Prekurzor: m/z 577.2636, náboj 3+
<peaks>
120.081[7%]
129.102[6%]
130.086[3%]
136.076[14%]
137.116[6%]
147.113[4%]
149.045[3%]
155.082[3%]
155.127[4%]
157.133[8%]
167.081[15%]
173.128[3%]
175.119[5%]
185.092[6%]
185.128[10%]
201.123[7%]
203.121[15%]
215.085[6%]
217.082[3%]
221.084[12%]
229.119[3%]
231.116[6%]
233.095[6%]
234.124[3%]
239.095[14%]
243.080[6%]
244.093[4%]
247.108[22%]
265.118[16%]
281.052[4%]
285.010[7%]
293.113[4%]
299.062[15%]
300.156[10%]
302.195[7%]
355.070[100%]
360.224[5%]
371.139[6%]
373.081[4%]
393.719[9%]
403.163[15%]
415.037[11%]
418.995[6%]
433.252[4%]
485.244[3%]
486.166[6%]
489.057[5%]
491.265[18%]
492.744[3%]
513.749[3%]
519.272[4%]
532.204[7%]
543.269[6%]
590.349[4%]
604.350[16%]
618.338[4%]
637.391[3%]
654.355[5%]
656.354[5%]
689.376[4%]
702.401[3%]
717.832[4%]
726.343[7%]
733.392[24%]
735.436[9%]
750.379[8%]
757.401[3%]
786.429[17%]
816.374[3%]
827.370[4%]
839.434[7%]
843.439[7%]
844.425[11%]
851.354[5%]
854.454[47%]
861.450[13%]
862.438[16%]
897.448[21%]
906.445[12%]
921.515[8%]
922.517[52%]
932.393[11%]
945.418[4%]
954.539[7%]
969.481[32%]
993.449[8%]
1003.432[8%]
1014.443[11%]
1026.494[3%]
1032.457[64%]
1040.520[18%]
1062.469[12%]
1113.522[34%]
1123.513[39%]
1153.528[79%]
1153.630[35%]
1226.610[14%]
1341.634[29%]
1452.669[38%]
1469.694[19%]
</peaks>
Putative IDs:
* EMQDLSEFC[+57.0215]SDK[+8.0142]PK[+8.0142] (confident, 99%)
Mods: carbamidomethylation on C9, a heavy SILAC label on K12 and a heavy SILAC label on K14
Formula: C59[13C]12H112N14[15N]4O27S2
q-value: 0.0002
From protein: PAT complex subunit CCDC47 (CCDC47, Q96A33)
Organism: Homo sapiens
Assignments:
imm F	120.081
y1-18	137.116
y1	155.127
a2	233.095
b2-18	243.080
b3-18	371.139
b4-18	486.166
y8(2+)	513.749
y5	590.349
y12-18(2+)	726.343
y6	750.379
y7	897.448
y8	1026.494
y9	1113.522
y10	1226.610
y11	1341.634
y12-17	1452.669
y12	1469.694

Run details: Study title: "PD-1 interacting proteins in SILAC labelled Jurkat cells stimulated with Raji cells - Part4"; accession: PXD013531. Sample from Homo sapiens. Proteolysis was carried out with trypsin. These spectra were measured on Orbitrap Fusion Lumos. Charge deconvolution was applied to those fragments whose charge was readable.